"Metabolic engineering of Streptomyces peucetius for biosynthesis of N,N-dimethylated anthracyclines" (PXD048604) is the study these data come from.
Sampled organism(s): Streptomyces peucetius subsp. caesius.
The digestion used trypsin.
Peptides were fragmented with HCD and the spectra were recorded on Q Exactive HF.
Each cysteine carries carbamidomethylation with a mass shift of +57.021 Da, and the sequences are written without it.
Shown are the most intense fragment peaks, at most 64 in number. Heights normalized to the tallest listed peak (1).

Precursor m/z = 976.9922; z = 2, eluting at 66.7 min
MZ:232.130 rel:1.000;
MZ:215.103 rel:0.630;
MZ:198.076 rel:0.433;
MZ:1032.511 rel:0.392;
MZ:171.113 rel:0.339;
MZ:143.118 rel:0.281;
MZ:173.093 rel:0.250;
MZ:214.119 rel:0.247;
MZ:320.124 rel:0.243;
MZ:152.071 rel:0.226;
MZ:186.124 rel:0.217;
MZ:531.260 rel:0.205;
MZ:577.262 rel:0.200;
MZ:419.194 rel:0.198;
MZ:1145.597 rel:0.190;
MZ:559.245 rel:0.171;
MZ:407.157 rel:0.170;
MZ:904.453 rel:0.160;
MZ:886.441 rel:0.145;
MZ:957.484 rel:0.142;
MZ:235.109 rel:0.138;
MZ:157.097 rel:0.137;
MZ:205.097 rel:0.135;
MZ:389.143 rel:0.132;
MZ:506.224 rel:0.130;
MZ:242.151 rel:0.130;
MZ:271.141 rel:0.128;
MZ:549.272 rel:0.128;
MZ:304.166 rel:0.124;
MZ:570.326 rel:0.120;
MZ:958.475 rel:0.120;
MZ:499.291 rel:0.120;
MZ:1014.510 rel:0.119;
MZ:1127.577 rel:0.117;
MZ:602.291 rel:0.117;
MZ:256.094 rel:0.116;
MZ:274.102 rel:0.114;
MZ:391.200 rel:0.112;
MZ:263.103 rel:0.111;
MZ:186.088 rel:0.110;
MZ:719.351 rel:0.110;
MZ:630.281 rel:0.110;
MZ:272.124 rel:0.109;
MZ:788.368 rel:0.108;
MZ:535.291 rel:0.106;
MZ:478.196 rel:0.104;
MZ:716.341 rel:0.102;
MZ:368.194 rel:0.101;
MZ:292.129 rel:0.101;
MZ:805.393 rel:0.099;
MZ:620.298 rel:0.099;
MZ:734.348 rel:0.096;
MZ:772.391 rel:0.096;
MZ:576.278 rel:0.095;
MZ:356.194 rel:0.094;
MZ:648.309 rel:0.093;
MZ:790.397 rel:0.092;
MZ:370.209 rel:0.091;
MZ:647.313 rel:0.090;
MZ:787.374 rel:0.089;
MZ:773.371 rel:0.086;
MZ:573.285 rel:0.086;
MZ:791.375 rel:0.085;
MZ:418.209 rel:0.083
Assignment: AVGQGYASGLAGIASDFGVNV, almost certain, 99%
Mods: none
Formula: C86H133N23O29
Error: +3.0 ppm
Intensity explained: 62%
Bonds covered: 11 of 20
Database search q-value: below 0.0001
Protein: TerD family protein (OGH68_03845, A0ABY6I3U0)
Protein positions: 171-191
Protein's organism: Streptomyces peucetius
Measured neutral mass: 1951.970 Da
Order not fixed by the main ion series: A1-V2, G3-Q4, G5-Y6, A11-G12, A14-D16, F17-V19, N20-V21
Fragment annotation:
* 232.130 = y2+
* 535.291 = y5+
* 171.113 = b2+
* 356.194 = b4+
* 576.278 = b6+
* 647.313 = b7+
* 734.348 = b8+
* 791.375 = b9+
* 904.453 = b10+
* 1032.511 = b12+
* 1145.597 = b13+
* 214.119 = y2-H2O+
* 215.103 = y2-NH3+
* 370.209 = y4-H2O+
* 716.341 = b8-H2O+
* 886.441 = b10-H2O+
* 957.484 = b11-H2O+
* 1014.510 = b12-H2O+
* 1127.577 = b13-H2O+
* 143.118 = a2+
* 157.097 = VG internal
* 186.088 = GQ internal
* 205.097 = FG internal
* 235.109 = YA internal
* 242.151 = GLA internal
* 256.094 = ASD-H2O internal
* 263.103 = DF internal
* 271.141 = GVN internal
* 274.102 = ASD internal
* 292.129 = GYA internal
* 304.166 = FGV internal
* 320.124 = DFG internal
* 407.157 = SDFG internal
* 418.209 = FGVN internal
* 419.194 = DFGV internal